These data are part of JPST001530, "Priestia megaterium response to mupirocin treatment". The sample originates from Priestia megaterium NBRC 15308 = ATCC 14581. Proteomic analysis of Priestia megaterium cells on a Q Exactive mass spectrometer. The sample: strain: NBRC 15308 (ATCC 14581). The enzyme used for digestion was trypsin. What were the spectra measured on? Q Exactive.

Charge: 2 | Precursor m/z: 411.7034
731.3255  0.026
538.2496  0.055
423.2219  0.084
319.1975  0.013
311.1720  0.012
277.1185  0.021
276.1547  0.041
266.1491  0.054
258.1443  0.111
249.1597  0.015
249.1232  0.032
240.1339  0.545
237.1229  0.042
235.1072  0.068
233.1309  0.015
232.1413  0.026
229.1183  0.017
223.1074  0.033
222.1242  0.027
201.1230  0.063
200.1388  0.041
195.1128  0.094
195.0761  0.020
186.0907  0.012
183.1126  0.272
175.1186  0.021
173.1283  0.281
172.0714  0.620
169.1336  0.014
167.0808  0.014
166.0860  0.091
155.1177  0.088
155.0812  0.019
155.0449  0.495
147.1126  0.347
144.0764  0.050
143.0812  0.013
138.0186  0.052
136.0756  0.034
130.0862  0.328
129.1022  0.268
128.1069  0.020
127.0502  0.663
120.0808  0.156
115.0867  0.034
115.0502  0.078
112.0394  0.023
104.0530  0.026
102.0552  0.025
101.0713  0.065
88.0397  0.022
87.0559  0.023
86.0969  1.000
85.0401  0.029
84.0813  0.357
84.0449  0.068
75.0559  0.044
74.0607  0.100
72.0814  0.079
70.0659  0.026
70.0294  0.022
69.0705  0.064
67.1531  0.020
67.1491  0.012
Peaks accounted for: 147.1126 is y1 | 276.1547 is y2 | 423.2219 is y3 | 538.2496 is y4 | 172.0714 is b2 | 129.1022 is y1-18 | 130.0862 is y1-17 | 258.1443 is y2-18 | 155.0449 is b2-17 | 144.0764 is a2 | 201.1230 is int. ID-28 | 229.1183 is int. ID | 249.1232 is int. FE-28 | 277.1185 is int. FE | 84.0449 is E-18 immonium | 84.0813 is K-17 immonium | 86.0969 is L/I immonium | 87.0559 is N immonium | 88.0397 is D immonium | 102.0552 is E immonium | 120.0808 is F immonium
Ranking:
  GNIDFEK	99%
Mods: none
Calculated mass: 821.3919 Da
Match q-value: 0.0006
Protein match: 4-hydroxy-tetrahydrodipicolinate synthase (dapA, A0A0B6APH5)
Location: 19-25
Organism: Priestia megaterium
Measured neutral mass: 821.392 Da